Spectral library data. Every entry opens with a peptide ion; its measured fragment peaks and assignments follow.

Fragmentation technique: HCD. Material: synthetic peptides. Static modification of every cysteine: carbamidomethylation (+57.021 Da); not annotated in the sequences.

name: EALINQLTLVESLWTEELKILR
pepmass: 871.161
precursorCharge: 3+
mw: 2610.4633
x: [110.071,120.081,129.102,130.086,136.075,147.113,155.082,157.133,159.091,173.092,173.129,175.119,179.084,183.076,183.149,185.165,187.143,197.128,199.180,201.086,201.123,211.144,213.158,215.139,217.132,226.082,227.175,228.134,233.165,242.150,243.113,261.160,268.165,288.203,296.161,296.196,310.212,311.173,314.171,324.229,326.172,339.165,356.191,381.253,401.288,407.230,422.204,433.211,439.235,529.383,536.274,642.469,758.231,771.507,807.434,808.466,900.549,1001.599,1187.685,1300.752,1387.778,1516.839,1517.818,1615.903]
height: [26,58,61,28,20,25,19,12,34,38,12,62,21,36,28,15,19,18,35,93,21,32,16,35,14,16,32,20,16,15,100,13,22,21,23,12,19,16,51,12,12,15,49,14,17,20,14,14,21,14,18,21,13,21,17,13,32,81,94,26,56,63,29,28]
label: [null,null,null,null,null,null,null,null,"W immonium","a2+","int(SL-CO)","y1+",null,"b2-H2O+",null,"int(LV-CO)","int(LT-CO)","int(LT-H2O)","int(LI-CO)","b2+","int(SL)",null,"int(LV)","int(LT)",null,null,"int(LI)","int(IN)",null,"int(QL)",null,null,null,"y2+","b3-H2O+",null,null,null,"b3+",null,null,null,"int(INQ)",null,"y3+",null,null,null,null,"y4+",null,"y5+",null,"y6+",null,"y13++","y7+","y8+","y9+","y10+","y11+","y12+",null,"y13+"]
ID confidence: firm

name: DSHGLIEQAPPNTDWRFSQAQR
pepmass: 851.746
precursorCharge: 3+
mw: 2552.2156
x: [110.071,129.102,147.112,175.119,304.104,322.114,340.125,395.203,397.147,482.233,510.230,525.226,539.781,552.235,623.318,640.592,702.341,736.373,752.356,753.373,778.386,784.395,793.379,795.723,801.892,807.400,808.391,813.404,819.403,819.892,820.425,828.388,828.913,829.904,833.411,834.397,837.413,840.077,840.390,842.419,842.910,843.397,845.728,846.083,880.417,892.430,892.926,901.438,951.449,956.957,957.471,965.962,970.949,1022.501,1078.540,1079.052,1099.040,1107.559,1108.537,1158.595,1173.620,1176.561,1475.678,1866.191]
height: [14,9,5,10,8,12,15,4,29,11,46,13,55,17,27,4,4,6,19,18,7,58,18,5,100,5,5,7,10,5,9,7,4,7,8,7,33,7,6,16,20,19,10,24,12,6,15,33,25,7,5,71,5,85,11,24,5,70,30,6,5,6,7,5]
label: ["H immonium",null,null,"y1+",null,"b3-H2O+","b3+","int(SHGL)","b4+","a5+","b5+","int(PPNTD)","y8++",null,"b6+",null,null,"y6+","b7+","y12++",null,"y20+++","y13-NH3++",null,"y13++",null,null,"y21+++",null,null,null,null,null,null,null,null,"y14++",null,null,null,null,null,null,null,"b8+","y15-H2O++","y15-NH3++","y15++","b9+","y16-H2O++",null,"y16++",null,"y17++","y8+","y18++","y19-NH3++","y19++",null,null,null,"y9-NH3+","b14+",null]
ID confidence: firm

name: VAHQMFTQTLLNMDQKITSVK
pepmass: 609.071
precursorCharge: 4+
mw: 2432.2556
x: [110.071,120.081,129.102,130.086,136.076,143.118,147.113,156.077,157.133,159.091,169.133,171.112,173.128,175.119,183.149,185.165,187.144,197.129,199.180,201.123,211.144,215.139,217.133,227.175,228.133,233.164,235.106,242.148,267.149,295.144,343.676,378.125,434.263,505.763,524.285,552.788,567.274,582.308,599.836,600.309,603.325,638.850,678.697,679.033,695.388,709.394,714.344,725.411,744.076,744.412,745.919,746.416,749.374,759.420,790.929,792.426,801.934,808.453,847.457,918.521,989.514,990.517,1026.487,1163.612]
height: [29,100,59,19,22,11,32,9,15,12,11,11,14,18,16,13,14,9,33,19,15,16,11,16,16,12,22,10,21,15,11,9,10,15,26,9,19,25,10,14,12,34,11,16,18,19,13,9,18,32,18,19,9,12,9,12,14,14,9,12,13,14,9,13]
label: ["H immonium","F immonium","y1-H2O+","y1-NH3+",null,"a2+","y1+",null,null,null,null,"b2+",null,null,null,null,null,null,null,null,null,null,null,null,null,null,null,null,null,null,null,null,"y4+",null,null,null,"b5+","y10++",null,null,null,"y11++",null,null,"y12++",null,"b6+",null,null,null,"y13++","y13++ M+1","b13-H2O++",null,null,null,null,null,null,"y8+",null,"y17-H2O++","b9-H2O+","y10+"]
ID confidence: firm

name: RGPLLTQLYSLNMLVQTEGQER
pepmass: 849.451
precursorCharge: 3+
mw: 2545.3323
x: [120.081,129.101,136.076,147.112,173.127,175.119,201.122,212.102,228.135,230.113,233.163,304.162,310.698,315.165,346.175,359.173,374.726,415.192,424.266,440.278,489.241,521.807,537.352,556.316,565.323,612.858,618.284,638.396,670.378,678.884,719.330,736.387,744.407,766.457,792.431,812.351,829.373,830.362,847.389,851.546,879.541,928.447,946.458,1014.600,1041.547,1042.607,1059.544,1101.634,1111.626,1129.637,1146.619,1190.581,1214.712,1242.719,1304.634,1356.760,1417.700,1459.813,1487.810,1488.778,1504.746,1572.872,1600.893,1601.882]
height: [19,9,27,7,8,21,10,7,15,7,9,11,5,15,8,10,6,8,10,15,48,14,20,29,19,16,31,9,6,20,62,10,65,45,8,5,22,26,84,12,53,9,100,10,7,45,52,7,31,31,7,20,10,16,28,26,5,9,19,9,8,6,6,7]
label: [null,null,"Y immonium",null,"int(SL-CO)","y1+","int(SL)","int(TQ-H2O)","int(LN)","int(TQ)",null,"y2+","b6-H2O++","int(SLN)",null,"int(LNM)","b7-H2O++","y3-NH3+","b4+","b8++","y4+","b9++","b5+","b10-H2O++","b10++","b11-H2O++","y5+","b6+","b12-NH3++","b12++","y6+",null,"b13++","b7+","b14-NH3++",null,"y7-H2O+","y7-NH3+","y7+","a8+","b8+","y8-H2O+","y8+",null,null,"b9+","y9+","a10+","b10-H2O+","b10+",null,"y10+",null,"b11+","y11+","b12+","y12+","a13+","b13+",null,"y13+",null,"b14+",null]
ID confidence: firm